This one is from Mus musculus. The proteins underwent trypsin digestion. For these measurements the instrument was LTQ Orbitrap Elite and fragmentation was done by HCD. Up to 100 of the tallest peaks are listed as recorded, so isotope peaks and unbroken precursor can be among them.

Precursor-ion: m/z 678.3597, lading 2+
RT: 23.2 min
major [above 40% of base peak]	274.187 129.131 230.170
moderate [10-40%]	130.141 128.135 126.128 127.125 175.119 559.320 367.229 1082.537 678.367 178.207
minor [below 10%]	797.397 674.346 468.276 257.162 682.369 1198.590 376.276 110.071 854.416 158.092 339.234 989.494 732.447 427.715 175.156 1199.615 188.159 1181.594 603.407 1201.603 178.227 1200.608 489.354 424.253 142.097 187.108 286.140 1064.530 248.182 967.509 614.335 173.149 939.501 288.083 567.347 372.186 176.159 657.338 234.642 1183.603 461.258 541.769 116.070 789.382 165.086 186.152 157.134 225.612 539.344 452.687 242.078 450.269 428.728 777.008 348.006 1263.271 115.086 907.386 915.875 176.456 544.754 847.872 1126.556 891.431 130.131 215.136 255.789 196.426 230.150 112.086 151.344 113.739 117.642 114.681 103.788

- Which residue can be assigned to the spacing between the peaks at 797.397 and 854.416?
  The spacing comes out at 57.019. That corresponds to glycine (G), residue mass 57.021.

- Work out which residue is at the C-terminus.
  It is arginine (R).

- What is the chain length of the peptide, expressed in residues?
  The peptide is 10 residues long.

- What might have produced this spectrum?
  [TMT6plex]-HTVDDGLDVR, very strong, 99%

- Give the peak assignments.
  110.07 = imm. H, 112.09 = imm. R-NH3, 126.13 = tag reporter, 127.13 = tag reporter, 128.14 = tag reporter, 129.13 = tag reporter, 130.13 = tag reporter, 130.14 = tag reporter, 158.09 = y1-NH3, 175.12 = y1, 230.17 = cleaved tag, 257.16 = y2-NH3, 274.19 = y2, 286.14 = internal DGL, 288.08 = internal DDG, 339.23 = a1, 367.23 = b1, 372.19 = y3-NH3, 427.72 = b6++, 450.27 = b2-H2O, 468.28 = b2, 539.34 = a3, 541.77 = b8++, 559.32 = y5, 567.35 = b3, 674.35 = y6, 682.37 = b4, 789.38 = y7, 797.40 = b5, 854.42 = b6, 967.51 = b7, 989.49 = y9, 1064.53 = b8-H2O, 1082.54 = b8, 1181.59 = b9

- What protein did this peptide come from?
  Cullin-associated NEDD8-dissociated protein 2 (Cand2, Q6ZQ73), residues 1077 to 1086.

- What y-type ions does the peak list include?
  y1, y2, y5, y6, y7 and y9.

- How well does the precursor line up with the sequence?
  Using the theoretical m/z of 678.3595, one obtains an error of +0.3 ppm.